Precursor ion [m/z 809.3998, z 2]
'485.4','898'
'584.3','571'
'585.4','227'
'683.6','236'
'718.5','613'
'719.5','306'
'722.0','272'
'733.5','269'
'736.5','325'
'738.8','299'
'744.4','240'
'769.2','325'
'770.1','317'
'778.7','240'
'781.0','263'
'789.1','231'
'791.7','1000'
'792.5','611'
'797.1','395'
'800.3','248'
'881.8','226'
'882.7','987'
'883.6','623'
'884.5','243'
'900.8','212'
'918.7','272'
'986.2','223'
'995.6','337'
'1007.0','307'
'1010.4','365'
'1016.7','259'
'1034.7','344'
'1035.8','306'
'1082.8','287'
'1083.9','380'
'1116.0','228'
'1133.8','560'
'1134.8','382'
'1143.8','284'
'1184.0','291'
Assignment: DFGDTSIAQVVFYR
Assignment confidence: almost certain
Mods: none
Chemical formula: C74H108N18O23
Theoretical neutral mass: 1616.7835 Da
Intensity explained: 43%
Backbone bonds with an ion: 7 of 13
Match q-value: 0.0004
Peak identities:
485.4 y3
683.6 y5
718.5 b7-H2O
719.5 b7-H2O isotope
736.5 b7
882.7 y7
883.6 y7 isotope
995.6 y8
1016.7 b10-H2O
1034.7 b10
1082.8 y9
1133.8 b11
1134.8 b11 isotope
1184.0 y10

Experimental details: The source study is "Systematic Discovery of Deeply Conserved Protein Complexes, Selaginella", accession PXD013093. Material from Selaginella moellendorffii was analysed. Sample conditions: run type: fraction series; material: green tissue; extract: native protein extract, size exclusion chromatography; fraction: SEC fraction 33. The protein sample was treated with trypsin for digestion. The mass spectrometer used for acquisition was Orbitrap Fusion Lumos. MS2 resolution: low (0.5 m/z tolerance).